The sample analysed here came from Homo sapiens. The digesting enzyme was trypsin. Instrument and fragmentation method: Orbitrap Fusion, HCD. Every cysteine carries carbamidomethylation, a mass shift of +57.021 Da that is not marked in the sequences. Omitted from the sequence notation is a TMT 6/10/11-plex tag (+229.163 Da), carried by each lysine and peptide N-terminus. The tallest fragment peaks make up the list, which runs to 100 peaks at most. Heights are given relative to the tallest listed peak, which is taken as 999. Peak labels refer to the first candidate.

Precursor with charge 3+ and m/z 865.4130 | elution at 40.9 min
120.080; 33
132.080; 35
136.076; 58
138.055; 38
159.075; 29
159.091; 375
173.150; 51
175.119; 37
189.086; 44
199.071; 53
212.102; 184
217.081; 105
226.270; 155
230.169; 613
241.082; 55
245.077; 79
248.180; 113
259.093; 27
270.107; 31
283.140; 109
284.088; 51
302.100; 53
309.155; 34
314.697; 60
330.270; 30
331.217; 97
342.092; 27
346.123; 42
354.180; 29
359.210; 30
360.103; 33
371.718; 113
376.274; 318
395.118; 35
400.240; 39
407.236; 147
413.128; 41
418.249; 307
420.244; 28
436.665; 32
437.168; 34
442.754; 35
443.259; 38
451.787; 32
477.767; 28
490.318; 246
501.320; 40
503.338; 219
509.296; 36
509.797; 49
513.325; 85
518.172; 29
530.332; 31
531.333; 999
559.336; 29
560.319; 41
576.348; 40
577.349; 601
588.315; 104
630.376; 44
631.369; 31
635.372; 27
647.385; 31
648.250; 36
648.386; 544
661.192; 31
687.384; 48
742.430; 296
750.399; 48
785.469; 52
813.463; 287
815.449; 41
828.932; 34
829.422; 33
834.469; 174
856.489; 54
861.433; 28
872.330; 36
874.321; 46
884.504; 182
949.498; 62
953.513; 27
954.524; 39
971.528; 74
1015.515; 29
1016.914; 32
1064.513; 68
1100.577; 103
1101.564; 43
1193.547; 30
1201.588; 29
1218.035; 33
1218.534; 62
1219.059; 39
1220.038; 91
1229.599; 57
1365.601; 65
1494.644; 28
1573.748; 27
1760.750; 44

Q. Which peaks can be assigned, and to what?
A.
159.075 internal AS
159.091 immonium W
189.086 internal SE-CO
199.071 internal SE-H2O
212.102 internal PN
217.081 internal SE
230.169 whole tag
241.082 internal EE-H2O
245.077 internal DE
259.093 internal EE
283.140 internal PNA
284.088 internal EGD-H2O
302.100 internal EGD
331.217 b1
342.092 internal DED-H2O
346.123 internal SEE
360.103 internal DED
376.274 y1
400.240 b2-H2O
418.249 b2
490.318 y2
503.338 a3
513.325 b3-H2O
531.333 b3
559.336 y3-H2O
560.319 y3-NH3
577.349 y3
630.376 y4-H2O
631.369 y4-NH3
648.386 y4
742.430 b5
785.469 a6
813.463 b6
834.469 y5
884.504 b7
949.498 y6
953.513 b8-H2O
954.524 b8-NH3
971.528 b8
1064.513 y7
1100.577 b9
1193.547 y8
1229.599 b10
1365.601 y10
1494.644 y11
1760.750 b15

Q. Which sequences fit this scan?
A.
1) TSIPNAASEEGDEDDWASNK (prob. 99%)

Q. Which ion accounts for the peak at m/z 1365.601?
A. The ion y10 accounts for m/z 1365.601: the last 10 residues (GDEDDWASNK), charge 1+.

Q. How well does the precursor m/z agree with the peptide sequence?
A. The m/z calculates to 865.4135, so the error is -0.5 ppm.

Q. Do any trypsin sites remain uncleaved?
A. No.